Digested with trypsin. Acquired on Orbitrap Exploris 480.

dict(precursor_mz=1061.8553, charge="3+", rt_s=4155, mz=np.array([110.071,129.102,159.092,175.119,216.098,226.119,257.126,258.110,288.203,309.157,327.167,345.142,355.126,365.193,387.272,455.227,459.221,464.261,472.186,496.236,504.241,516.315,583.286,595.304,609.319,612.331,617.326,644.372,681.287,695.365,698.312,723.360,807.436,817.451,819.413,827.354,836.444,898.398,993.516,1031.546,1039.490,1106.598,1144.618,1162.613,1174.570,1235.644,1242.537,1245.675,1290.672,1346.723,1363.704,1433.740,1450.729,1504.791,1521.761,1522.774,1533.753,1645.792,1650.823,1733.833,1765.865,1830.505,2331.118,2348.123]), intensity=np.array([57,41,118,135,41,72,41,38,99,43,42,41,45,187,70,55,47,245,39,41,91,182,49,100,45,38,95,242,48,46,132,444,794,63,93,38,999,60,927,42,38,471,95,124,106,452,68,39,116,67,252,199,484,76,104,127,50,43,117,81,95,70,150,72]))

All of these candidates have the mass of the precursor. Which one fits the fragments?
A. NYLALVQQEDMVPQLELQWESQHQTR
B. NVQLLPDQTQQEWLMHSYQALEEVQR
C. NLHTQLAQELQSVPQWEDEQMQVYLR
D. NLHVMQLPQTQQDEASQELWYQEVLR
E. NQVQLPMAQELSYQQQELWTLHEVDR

Choose D, NLHVMQLPQTQQDEASQELWYQEVLR. b and y ions matched: 2 for A, 1 for B, 4 for C, 26 for D and 1 for E.

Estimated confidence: firm
Identified fragments: immonium H at 110.071 | immonium W at 159.092 | y1 at 175.119 | int SQ at 216.098 | int PQ at 226.119 | int QQ at 257.126 | int QE at 258.110 | y2 at 288.203 | int PQT-H2O at 309.157 | int PQT at 327.167 | int SQE at 345.142 | b3 at 365.193 | y3 at 387.272 | int PQTQ at 455.227 | b4 at 464.261 | int HVMQ at 496.236 | y4 at 516.315 | int PQTQQ at 583.286 | b5 at 595.304 | y9-H2O++ at 609.319 | y5 at 644.372 | a6 at 695.365 | int PQTQQD at 698.312 | b6 at 723.360 | y6 at 807.436 | b7-NH3 at 819.413 | b7 at 836.444 | y7 at 993.516 | b18++ at 1039.490 | y8 at 1106.598 | b10 at 1162.613 | y19++ at 1174.570 | y9 at 1235.644 | b11 at 1290.672 | y10 at 1363.704 | y11 at 1450.729 | y12 at 1521.761 | y12 isotope at 1522.774 | b13 at 1533.753 | y13 at 1650.823 | b15 at 1733.833 | y14 at 1765.865 | y19-NH3 at 2331.118 | y19 at 2348.123